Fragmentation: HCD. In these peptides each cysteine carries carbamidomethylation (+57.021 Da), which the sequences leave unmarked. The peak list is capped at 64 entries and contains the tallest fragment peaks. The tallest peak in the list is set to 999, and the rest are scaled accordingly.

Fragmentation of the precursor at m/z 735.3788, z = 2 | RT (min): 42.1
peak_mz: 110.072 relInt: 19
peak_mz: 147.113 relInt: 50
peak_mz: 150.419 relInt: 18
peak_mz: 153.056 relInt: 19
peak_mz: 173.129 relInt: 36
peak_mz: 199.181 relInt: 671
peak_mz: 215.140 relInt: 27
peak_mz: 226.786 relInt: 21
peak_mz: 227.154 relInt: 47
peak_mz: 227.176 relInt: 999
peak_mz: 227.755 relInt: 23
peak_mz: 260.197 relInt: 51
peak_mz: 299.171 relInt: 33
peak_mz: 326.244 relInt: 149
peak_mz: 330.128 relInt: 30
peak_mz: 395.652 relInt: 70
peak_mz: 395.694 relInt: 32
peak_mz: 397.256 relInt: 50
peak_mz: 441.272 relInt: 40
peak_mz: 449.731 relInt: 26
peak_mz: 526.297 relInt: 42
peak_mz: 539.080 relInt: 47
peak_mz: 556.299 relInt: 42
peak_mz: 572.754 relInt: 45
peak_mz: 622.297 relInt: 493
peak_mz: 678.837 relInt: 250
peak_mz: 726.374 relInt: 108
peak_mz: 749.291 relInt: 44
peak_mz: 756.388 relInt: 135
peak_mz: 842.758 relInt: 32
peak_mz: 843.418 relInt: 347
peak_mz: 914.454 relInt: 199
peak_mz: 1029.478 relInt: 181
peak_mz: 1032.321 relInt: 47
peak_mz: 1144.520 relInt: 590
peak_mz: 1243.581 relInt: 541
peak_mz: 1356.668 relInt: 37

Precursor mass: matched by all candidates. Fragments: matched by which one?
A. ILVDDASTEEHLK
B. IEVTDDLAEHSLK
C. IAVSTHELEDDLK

The answer is A, ILVDDASTEEHLK. Totals of matched b and y ions: 18 for A, 4 for B and 4 for C.

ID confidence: 99%
Fragment annotation: 110.072 imm(H) | 147.113 y1 | 199.181 a2 | 227.176 b2 | 260.197 y2 | 326.244 b3 | 330.128 VDD internal | 397.256 y3 | 441.272 b4 | 526.297 y4 | 556.299 b5 | 572.754 y10 2+ | 622.297 y11 2+ | 678.837 y12 2+ | 726.374 precursor-H2O 2+ | 756.388 y6 | 843.418 y7 | 914.454 y8 | 1029.478 y9 | 1144.520 y10 | 1243.581 y11 | 1356.668 y12